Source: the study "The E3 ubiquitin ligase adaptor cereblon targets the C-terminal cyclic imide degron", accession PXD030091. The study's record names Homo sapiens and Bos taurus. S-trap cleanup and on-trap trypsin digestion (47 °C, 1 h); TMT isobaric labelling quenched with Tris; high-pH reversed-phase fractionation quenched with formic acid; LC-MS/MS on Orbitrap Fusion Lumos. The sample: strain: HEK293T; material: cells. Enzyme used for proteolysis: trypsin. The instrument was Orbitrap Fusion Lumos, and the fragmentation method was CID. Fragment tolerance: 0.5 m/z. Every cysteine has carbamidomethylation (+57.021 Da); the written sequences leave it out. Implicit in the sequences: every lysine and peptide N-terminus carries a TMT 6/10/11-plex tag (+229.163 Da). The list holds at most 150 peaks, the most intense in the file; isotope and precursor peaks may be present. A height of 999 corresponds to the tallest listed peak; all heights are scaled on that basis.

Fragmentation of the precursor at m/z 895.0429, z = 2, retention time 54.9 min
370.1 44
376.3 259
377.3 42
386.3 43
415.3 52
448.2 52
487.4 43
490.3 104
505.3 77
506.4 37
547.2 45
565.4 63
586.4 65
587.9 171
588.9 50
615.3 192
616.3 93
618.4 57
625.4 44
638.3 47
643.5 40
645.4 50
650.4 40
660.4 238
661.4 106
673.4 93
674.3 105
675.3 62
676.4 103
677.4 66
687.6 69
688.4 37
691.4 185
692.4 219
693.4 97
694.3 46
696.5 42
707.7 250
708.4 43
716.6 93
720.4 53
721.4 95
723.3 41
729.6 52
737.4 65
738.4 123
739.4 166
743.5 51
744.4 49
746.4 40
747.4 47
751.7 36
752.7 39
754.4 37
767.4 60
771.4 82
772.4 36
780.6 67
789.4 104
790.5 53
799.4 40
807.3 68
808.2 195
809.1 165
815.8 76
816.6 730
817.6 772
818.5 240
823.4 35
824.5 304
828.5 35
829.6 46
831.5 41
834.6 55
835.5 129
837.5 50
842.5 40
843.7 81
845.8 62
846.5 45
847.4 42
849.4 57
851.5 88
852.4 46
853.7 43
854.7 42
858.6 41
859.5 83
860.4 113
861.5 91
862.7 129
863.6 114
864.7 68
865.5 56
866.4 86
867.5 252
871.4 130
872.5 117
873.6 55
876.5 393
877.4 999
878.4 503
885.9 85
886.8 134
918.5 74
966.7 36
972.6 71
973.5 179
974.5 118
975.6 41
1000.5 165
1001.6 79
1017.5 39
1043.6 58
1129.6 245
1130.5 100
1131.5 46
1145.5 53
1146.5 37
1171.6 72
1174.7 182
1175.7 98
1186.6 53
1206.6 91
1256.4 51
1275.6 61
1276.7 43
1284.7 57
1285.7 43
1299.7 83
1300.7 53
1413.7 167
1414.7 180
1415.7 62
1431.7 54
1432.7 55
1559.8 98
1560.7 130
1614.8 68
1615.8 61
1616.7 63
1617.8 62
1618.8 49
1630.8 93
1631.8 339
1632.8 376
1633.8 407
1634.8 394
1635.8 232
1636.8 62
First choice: GQVKEEGINK
Certainty: 0.90
Chemical formula: C70[13C]12H140N17[15N]3O23 | Theoretical neutral mass: 1788.0714 Da | Bonds covered: 7 of 9 | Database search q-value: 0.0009 | Measured neutral mass: 1788.071 Da
Peak annotations: y1 at 376.3, y1 iso1 at 377.3, b2 at 415.3, y2 at 490.3, y3-NH3 at 586.4, y4 at 660.4, y4 iso1 at 661.4, y5-H2O at 771.4, y5 at 789.4, y5 iso1 at 790.5, a4 at 843.7, b4 at 871.4, precursor-H2O++ at 885.9, y6 at 918.5, b5 at 1000.5, b5 iso1 at 1001.6, b6 at 1129.6, b6 iso1 at 1130.5, b7 at 1186.6, b8 at 1299.7, b8 iso1 at 1300.7, b9 at 1413.7, b9 iso1 at 1414.7